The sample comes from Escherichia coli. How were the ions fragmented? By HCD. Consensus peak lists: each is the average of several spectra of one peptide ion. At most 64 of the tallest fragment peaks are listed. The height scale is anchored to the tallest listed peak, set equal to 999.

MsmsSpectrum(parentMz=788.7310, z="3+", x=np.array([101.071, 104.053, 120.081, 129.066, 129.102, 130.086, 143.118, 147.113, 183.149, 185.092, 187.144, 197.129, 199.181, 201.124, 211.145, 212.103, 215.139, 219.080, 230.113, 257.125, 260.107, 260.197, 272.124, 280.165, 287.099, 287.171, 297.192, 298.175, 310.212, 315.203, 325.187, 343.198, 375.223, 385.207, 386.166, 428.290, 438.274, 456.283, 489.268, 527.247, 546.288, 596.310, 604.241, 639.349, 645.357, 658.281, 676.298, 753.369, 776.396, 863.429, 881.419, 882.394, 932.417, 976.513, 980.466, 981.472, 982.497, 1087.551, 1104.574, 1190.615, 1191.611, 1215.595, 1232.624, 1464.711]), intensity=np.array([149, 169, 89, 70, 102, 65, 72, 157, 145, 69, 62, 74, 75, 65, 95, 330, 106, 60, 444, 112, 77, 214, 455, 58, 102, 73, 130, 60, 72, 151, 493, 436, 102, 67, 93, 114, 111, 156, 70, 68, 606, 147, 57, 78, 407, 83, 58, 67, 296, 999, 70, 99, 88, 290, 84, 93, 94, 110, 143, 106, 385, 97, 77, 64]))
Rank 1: GATLIGSGIETMQ(deam)QISMVGNDLK
Conf.: high
Backbone bonds with an ion: 14 of 22 | Protein match: Metalloprotease TldD (tldD, P0AGG8) | Order not fixed by the main ion series: G1-A2, G6-Q13
Peak identities:
- a2, 101.071
- immonium M, 104.053
- b2, 129.066
- y1-H2O, 129.102
- y1-NH3, 130.086
- y1, 147.113
- int. TL-CO, 187.144
- int. TL-H2O, 197.129
- int. IS, 201.124
- b3-H2O, 212.103
- int. TL, 215.139
- int. SM, 219.080
- b3, 230.113
- y2, 260.197
- int. GND, 287.099
- a4, 315.203
- b4-H2O, 325.187
- b4, 343.198
- y3, 375.223
- int. VGND, 386.166
- a5, 428.290
- b5-H2O, 438.274
- b5, 456.283
- y4, 489.268
- y5, 546.288
- b8-H2O, 639.349
- y6, 645.357
- y7, 776.396
- y8, 863.429
- y9, 976.513
- y10-NH3, 1087.551
- y10, 1104.574
- y11-H2O, 1215.595